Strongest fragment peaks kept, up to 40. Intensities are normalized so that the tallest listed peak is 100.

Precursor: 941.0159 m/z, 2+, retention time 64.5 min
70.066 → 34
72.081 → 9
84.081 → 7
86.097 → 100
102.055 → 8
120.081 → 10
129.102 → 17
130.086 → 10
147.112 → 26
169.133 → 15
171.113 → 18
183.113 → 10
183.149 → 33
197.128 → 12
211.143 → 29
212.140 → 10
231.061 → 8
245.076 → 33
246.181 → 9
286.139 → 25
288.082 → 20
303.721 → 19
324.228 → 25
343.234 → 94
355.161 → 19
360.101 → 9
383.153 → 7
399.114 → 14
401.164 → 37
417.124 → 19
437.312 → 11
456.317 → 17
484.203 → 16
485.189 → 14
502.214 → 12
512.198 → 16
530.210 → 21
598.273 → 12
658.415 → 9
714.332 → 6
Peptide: LGDDEPILLEQTTLPVK
Confidence in the match: 99%
Chemical formula: C84H141N19O29 | Explained intensity: 84% | Bonds covered: 9 of 16
Fragment annotation:
immonium P	70.066
immonium V	72.081
immonium K-17	84.081
immonium L/I	86.097
immonium E	102.055
y1-18	129.102
y1-17	130.086
y1	147.112
internal PV-28	169.133
b2	171.113
internal PI-28	183.149
internal PV	197.128
internal PI	211.143
internal DD	231.061
internal DE	245.076
y2	246.181
b3	286.139
internal GDD	288.082
internal PIL	324.228
y3	343.234
internal DDE	360.101
b4-18	383.153
b4	401.164
internal GDDE	417.124
internal PILL	437.312
y4	456.317
a5	502.214
b5-18	512.198
b5	530.210
y6	658.415

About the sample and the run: Taxon: Fructobacillus tropaeoli. Conditions of this sample: strain: CRL 2034; material: cell-free extract; medium: MRSf; time: 24 h growth; extract: size-exclusion chromatography selenium peak fraction, trypsin digest. The digesting enzyme was trypsin. Mass spectrometer: Q Exactive HF. Fragmentation method: HCD.